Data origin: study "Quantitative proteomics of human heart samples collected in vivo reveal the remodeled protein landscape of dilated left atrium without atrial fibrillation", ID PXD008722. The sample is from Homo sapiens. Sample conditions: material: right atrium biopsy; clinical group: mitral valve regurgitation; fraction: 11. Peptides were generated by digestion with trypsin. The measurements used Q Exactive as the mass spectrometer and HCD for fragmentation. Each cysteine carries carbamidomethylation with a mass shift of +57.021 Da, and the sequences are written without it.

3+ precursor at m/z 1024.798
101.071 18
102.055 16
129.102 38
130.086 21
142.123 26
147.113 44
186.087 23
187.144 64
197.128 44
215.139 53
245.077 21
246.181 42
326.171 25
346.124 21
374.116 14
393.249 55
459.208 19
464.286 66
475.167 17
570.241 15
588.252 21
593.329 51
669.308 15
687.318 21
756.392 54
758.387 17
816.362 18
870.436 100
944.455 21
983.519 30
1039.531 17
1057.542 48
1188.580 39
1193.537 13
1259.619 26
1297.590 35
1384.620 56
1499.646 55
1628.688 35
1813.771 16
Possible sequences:
#1 LTEDEVEKLMAGQEDSN(-nh3)GCINYEAFVK, probability 0.75
Ions assigned:
m/z 101.07: imm(Q)
m/z 102.06: imm(E)
m/z 129.10: y1-H2O
m/z 130.09: y1-NH3
m/z 147.11: y1
m/z 186.09: internal GQ
m/z 187.14: a2
m/z 197.13: y3(2+)
m/z 215.14: b2
m/z 245.08: internal ED
m/z 246.18: y2
m/z 326.17: b3-H2O
m/z 346.12: internal TED
m/z 374.12: internal EDE
m/z 393.25: y3
m/z 459.21: b4
m/z 464.29: y4
m/z 475.17: internal TEDE
m/z 570.24: b5-H2O
m/z 588.25: b5
m/z 593.33: y5
m/z 669.31: b6-H2O
m/z 687.32: b6
m/z 756.39: y6
m/z 816.36: b7
m/z 870.44: y7
m/z 944.46: b8
m/z 983.52: y8
m/z 1039.53: b9-H2O
m/z 1057.54: b9
m/z 1188.58: b10
m/z 1193.54: y21(2+)
m/z 1259.62: b11
m/z 1297.59: y11
m/z 1384.62: y12
m/z 1499.65: y13
m/z 1628.69: y14
m/z 1813.77: y16